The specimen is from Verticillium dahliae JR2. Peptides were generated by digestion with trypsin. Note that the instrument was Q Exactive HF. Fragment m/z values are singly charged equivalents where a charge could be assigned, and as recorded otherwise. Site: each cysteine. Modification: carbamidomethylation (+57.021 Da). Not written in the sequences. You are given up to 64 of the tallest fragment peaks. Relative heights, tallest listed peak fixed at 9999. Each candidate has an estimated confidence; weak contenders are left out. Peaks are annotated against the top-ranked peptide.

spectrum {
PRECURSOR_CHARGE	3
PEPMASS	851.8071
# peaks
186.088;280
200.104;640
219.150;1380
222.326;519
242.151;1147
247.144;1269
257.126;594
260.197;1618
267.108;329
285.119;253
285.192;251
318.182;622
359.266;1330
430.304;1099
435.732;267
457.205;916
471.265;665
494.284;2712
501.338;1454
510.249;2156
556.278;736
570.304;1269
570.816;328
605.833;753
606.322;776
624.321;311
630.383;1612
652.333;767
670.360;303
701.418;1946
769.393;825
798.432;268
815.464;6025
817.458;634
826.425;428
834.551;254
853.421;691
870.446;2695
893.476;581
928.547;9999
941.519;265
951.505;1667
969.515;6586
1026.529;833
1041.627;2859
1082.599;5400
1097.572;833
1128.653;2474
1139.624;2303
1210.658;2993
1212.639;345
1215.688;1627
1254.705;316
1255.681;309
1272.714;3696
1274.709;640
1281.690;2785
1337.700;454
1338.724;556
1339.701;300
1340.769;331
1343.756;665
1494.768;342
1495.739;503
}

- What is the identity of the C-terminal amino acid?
  Lysine (K).

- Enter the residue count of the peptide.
  Number of residues: 26.

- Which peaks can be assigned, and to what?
  260.197 (y2); 359.266 (y3); 430.304 (y4); 501.338 (y5); 630.383 (y6); 701.418 (y7); 815.464 (y8); 928.547 (y9); 1041.627 (y10); 1128.653 (y11); 1215.688 (y12); 1272.714 (y13); 1343.756 (y14); 247.144 (b2); 318.182 (b3); 769.393 (b7); 870.446 (b8); 435.732 (b8 2+); 969.515 (b9); 1082.599 (b10); 1139.624 (b11); 1210.658 (b12); 605.833 (b12 2+); 1281.690 (b13); 1338.724 (b14); 798.432 (y8-NH3); 1254.705 (y13-H2O); 1255.681 (y13-NH3); 941.519 (y20-NH3 2+); 853.421 (b8-NH3); 951.505 (b9-H2O); 1494.768 (b16-H2O); 1495.739 (b16-NH3); 219.150 (a2); 186.088 (internal-NA); 200.104 (internal-GAA); 242.151 (internal-IGA); 257.126 (internal-GAAG)

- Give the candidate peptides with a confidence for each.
  FVALSHNTVIGAAGSSILNAEAAVLK
Match probability: 99%
Next best: none in contention

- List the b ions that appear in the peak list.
  b2, b3, b7, b8, b9, b10, b11, b12, b13 and b14.

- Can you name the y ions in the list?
  y2, y3, y4, y5, y6, y7, y8, y9, y10, y11, y12, y13 and y14.